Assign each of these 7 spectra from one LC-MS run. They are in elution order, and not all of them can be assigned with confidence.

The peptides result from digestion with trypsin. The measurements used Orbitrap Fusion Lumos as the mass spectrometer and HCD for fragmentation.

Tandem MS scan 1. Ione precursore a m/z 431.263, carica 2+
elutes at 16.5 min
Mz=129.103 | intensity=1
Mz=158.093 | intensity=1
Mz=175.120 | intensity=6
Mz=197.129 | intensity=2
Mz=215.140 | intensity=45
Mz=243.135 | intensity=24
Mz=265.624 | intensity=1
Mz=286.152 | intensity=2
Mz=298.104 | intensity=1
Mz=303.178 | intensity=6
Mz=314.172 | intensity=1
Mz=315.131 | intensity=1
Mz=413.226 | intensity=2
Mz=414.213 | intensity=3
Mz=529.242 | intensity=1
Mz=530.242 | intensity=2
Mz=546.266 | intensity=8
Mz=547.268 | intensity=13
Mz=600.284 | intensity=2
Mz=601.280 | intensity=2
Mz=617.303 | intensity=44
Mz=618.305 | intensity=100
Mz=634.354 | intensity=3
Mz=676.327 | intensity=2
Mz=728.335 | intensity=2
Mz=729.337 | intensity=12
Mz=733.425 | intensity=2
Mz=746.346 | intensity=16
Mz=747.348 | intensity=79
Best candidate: KVLTSSAR
Estimated confidence: likely, 65%
Assignments:
158.093,y1-NH3
175.120,y1
634.354,y6
733.425,y7

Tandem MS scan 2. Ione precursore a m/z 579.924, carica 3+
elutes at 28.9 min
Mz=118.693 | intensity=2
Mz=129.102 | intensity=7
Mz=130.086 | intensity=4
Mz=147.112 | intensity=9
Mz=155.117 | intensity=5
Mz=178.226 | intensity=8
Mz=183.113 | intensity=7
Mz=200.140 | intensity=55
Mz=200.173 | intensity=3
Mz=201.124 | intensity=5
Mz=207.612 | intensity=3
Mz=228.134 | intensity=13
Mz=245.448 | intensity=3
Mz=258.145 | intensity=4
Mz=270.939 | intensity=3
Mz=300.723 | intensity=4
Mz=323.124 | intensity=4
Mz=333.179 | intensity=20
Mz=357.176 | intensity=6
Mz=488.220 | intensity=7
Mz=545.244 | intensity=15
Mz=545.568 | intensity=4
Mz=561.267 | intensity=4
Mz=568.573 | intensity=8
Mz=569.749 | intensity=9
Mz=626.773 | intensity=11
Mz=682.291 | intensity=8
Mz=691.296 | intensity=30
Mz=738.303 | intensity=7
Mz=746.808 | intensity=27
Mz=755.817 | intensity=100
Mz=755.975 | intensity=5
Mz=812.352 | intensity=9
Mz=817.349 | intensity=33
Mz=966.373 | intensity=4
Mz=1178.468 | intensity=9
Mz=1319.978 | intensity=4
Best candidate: NLEENYC(+57.02)RNPN(+0.98)GEK
Estimated confidence: probable, 95%
Could also be: NLEENYC(+57.02)RN(+0.98)PNGEK (unlikely, 5%)
Assignments, assuming the first:
129.102,y1-H2O
130.086,y1-NH3
147.112,y1
200.140,a2
228.134,b2
258.145,y2-H2O
333.179,y3
357.176,b3
488.220,y8++
569.749,y9++
626.773,y10++
682.291,y11-H2O++
691.296,y11++
746.808,y12-H2O++
755.817,y12++
812.352,y13++

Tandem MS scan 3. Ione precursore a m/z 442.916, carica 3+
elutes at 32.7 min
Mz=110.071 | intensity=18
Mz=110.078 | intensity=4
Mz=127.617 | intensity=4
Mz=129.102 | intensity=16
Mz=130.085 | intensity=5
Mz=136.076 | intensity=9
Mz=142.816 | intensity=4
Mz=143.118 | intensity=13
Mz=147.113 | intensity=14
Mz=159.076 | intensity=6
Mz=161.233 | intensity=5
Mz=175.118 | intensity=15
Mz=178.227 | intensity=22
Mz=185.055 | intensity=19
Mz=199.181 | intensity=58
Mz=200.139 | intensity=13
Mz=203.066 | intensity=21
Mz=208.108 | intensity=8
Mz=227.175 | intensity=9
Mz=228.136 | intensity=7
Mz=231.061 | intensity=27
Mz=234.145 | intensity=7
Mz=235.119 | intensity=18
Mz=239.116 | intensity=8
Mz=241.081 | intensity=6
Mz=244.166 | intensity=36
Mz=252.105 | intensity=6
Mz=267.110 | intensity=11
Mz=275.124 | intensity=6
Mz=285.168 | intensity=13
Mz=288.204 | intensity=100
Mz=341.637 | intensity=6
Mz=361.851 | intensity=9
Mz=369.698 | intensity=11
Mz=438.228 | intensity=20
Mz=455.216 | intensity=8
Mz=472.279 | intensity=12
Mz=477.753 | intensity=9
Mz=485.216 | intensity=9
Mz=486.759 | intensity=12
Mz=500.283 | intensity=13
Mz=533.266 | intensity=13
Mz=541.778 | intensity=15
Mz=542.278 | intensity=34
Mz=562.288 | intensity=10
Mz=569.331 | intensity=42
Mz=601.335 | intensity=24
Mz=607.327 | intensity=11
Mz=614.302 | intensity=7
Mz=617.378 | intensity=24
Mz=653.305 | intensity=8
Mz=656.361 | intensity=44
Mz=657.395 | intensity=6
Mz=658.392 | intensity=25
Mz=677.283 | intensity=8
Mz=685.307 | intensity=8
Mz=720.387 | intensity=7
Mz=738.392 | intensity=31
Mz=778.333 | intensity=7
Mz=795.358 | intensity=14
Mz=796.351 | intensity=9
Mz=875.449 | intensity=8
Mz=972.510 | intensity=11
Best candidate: LIQPHHTPDLR
Estimated confidence: confident, 99%
Assignments:
110.071,imm(H)
175.118,y1
199.181,a2
227.175,b2
235.119,internal PH
239.116,internal HT
275.124,internal HH
288.204,y2
369.698,y6++
438.228,y7++
477.753,y8-H2O++
486.759,y8++
500.283,y4
541.778,y9-H2O++
601.335,y5
607.327,y10++
685.307,internal PHHTPD
720.387,y6-H2O
738.392,y6
875.449,y7
972.510,y8

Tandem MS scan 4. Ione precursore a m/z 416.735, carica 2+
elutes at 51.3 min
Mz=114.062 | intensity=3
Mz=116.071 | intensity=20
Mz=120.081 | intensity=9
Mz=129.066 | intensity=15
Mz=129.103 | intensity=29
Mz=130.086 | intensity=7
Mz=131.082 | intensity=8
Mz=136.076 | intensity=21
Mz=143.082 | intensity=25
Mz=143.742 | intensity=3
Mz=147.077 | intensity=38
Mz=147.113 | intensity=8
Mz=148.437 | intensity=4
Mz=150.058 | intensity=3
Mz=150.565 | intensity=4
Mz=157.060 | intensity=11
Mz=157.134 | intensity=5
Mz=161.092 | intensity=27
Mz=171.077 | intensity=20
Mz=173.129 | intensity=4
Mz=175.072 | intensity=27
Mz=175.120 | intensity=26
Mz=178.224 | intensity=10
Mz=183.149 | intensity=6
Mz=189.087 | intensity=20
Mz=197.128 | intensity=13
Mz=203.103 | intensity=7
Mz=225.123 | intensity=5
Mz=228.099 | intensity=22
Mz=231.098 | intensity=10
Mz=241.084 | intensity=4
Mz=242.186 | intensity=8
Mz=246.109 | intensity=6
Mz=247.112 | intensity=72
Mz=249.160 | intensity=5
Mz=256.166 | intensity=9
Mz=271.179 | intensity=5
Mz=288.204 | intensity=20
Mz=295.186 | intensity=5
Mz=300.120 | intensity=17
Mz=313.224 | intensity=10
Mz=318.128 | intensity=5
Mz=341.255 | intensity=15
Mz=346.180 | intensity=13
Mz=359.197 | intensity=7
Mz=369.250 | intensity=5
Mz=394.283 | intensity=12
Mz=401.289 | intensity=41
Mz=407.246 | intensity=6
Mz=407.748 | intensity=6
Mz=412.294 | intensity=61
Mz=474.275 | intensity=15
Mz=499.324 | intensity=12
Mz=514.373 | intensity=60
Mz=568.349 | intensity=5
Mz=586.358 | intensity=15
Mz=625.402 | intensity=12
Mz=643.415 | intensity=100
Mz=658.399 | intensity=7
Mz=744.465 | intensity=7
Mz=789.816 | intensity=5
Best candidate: SSAIKVPM
Estimated confidence: confident, 99%
Assignments:
147.077,a2
150.058,y1
157.060,b2-H2O
175.072,b2
228.099,b3-H2O
246.109,b3
247.112,y2
313.224,internal AIK
341.255,internal IKV
346.180,y3
359.197,b4
412.294,internal AIKV
474.275,y4
568.349,b6-H2O
586.358,b6
658.399,y6

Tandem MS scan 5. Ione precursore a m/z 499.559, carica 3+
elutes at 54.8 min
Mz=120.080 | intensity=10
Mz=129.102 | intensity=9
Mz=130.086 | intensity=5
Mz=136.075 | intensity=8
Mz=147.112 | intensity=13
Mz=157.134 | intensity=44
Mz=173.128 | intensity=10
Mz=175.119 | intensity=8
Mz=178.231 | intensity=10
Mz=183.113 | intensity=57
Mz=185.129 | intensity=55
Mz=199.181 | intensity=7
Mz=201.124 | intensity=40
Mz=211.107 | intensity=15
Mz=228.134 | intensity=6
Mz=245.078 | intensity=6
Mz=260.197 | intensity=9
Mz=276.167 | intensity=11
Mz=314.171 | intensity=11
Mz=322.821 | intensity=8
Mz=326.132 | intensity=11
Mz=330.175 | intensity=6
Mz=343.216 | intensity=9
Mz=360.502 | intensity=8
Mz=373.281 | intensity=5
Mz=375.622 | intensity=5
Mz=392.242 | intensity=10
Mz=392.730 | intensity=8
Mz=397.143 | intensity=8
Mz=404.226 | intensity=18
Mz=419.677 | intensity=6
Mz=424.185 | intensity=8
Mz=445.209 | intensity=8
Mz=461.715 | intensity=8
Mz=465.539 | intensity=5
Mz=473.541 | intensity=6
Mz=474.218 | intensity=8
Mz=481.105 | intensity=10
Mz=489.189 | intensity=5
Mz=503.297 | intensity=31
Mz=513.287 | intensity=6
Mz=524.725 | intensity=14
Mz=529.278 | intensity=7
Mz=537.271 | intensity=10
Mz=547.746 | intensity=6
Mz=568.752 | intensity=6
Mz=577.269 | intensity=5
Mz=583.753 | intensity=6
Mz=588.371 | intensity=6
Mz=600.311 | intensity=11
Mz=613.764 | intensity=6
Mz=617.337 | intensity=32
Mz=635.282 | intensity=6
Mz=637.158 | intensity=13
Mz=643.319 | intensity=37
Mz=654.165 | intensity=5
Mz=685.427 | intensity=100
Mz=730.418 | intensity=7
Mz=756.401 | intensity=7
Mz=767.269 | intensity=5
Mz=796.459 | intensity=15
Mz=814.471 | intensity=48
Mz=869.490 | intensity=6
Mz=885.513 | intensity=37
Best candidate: EVDEQLLNVQTR plus an iron(III) ion in place of three protons (+52.911 Da), site not determined
Estimated confidence: probable, 90%
Assignments:
175.119,y1
201.124,a2
211.107,b2-H2O
276.167,y2
326.132,b3-H2O
404.226,y3
503.297,y4
568.752,y9-NH3++
577.269,y9++
600.311,y5-NH3
617.337,y5
654.165,b5
730.418,y6

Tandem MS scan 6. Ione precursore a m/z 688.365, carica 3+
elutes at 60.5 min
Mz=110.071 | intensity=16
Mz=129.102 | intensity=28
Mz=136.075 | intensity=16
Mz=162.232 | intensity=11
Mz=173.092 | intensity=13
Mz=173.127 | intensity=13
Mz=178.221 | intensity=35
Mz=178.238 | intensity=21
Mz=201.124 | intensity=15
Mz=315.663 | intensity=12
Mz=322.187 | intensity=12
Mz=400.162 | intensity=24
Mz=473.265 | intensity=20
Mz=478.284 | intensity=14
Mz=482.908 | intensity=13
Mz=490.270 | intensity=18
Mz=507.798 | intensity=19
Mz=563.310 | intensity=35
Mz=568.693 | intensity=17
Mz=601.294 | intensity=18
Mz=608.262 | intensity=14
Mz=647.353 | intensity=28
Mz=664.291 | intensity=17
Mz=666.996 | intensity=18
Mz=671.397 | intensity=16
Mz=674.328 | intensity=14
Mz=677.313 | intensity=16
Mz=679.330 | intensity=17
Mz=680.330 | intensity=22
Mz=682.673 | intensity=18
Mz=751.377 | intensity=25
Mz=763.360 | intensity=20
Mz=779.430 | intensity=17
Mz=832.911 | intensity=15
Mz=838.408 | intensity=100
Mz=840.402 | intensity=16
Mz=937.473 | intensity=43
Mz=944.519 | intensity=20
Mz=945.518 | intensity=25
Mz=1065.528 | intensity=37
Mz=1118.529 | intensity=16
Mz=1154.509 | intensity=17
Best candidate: HALKPSYSLQVSASDGVFR isolated at M+1
Estimated confidence: probable, 90%
Assignments:
110.071,imm(H)
136.075,imm(Y)
173.127,internal SL-CO
201.124,internal SL
322.187,b3
478.284,y4
490.270,b9-H2O++
563.310,b10++
647.353,b12-H2O++
680.330,y6
751.377,y7
779.430,b7-H2O
838.408,y8
937.473,y9
1065.528,y10

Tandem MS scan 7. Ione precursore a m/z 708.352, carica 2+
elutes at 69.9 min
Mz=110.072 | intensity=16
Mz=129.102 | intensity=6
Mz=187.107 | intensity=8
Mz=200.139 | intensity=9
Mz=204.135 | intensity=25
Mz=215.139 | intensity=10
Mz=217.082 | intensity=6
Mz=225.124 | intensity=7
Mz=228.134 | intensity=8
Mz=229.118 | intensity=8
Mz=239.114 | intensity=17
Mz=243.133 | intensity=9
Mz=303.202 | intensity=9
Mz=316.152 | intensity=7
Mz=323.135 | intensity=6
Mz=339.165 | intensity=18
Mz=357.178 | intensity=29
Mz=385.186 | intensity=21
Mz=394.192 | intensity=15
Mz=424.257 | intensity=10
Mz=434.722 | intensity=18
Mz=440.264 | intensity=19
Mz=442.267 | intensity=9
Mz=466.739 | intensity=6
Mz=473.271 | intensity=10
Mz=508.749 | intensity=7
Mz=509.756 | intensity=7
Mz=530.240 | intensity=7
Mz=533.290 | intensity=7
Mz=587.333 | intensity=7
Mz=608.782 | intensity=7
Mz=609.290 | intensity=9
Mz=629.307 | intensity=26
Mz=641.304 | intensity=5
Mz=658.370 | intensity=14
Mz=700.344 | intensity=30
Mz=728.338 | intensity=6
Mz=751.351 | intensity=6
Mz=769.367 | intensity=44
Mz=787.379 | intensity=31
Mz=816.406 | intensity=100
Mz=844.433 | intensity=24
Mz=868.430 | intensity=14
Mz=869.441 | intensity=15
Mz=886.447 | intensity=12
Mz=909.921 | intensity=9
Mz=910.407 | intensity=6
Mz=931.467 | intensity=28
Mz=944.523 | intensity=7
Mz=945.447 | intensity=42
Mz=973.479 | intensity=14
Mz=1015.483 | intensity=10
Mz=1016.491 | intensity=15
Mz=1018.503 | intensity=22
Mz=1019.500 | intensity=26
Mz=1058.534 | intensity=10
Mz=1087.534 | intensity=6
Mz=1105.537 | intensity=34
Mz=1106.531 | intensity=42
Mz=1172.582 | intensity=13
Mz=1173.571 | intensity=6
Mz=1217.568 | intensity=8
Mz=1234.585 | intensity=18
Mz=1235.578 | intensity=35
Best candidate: ELNIEPADLMNR isolated at M+1
Estimated confidence: likely, 70%
Assignments:
215.139,a2
225.124,b2-H2O
243.133,b2
339.165,b3-H2O
357.178,b3
533.290,y4
816.406,y7
945.447,y8
1058.534,y9
1172.582,y10